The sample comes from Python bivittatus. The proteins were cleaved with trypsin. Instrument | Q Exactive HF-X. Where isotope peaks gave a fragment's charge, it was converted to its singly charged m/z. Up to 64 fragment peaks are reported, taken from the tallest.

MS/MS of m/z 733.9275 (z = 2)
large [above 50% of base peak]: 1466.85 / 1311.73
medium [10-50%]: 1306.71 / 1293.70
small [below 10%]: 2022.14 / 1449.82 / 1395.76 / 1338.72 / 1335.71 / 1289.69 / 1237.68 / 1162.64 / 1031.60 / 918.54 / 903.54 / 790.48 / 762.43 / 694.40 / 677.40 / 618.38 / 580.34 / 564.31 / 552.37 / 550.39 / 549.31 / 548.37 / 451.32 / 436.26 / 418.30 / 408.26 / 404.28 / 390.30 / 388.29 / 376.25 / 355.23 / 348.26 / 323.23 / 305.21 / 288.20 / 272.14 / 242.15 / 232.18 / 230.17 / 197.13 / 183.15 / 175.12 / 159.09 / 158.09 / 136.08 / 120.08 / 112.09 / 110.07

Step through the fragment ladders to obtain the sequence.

With a charge of 2+, the precursor at m/z 733.9275 amounts to 1465.840 Da as a neutral molecule.

Series: y; read from: C-terminus; start: water plus a proton (19.018):
y1 175.12: +156.10 = R
y 549.31: +374.19 = a stretch of undetermined residues
y 903.54: +354.23 = a stretch of undetermined residues
Between the last y ion and the whole peptide (MH+): 563.31 = tentatively C(+57.02) + V, or M + Q, after taking off the terminal +304.21, order unknown

b series | from N-terminus | start H+ (1.007):
b1 436.26: +435.25 = M with the terminal +304.21
b2 564.31: +128.05 = Q
b3 677.40: +113.09 = L/I
b4 790.48: +113.08 = L/I
b5 918.54: +128.06 = Q

From these steps alone: (+304.21)-MQLLQ{374.19}R. Any L could be I.

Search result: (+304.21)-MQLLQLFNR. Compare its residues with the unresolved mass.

374.19 = LFN (calculated 374.195)
The whole peptide comes to 1465.840 Da, against 1465.840 measured.

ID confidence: 99%
Marked peaks: 112.09 (imm(R-NH3)) | 120.08 (imm(F)) | 158.09 (y1-NH3) | 175.12 (y1) | 272.14 (y2-NH3) | 305.21 (intact tag) | 408.26 (a1) | 436.26 (b1) | 549.31 (y4) | 564.31 (b2) | 677.40 (b3) | 790.48 (b4) | 903.54 (y7) | 918.54 (b5) | 1466.85 (precursor)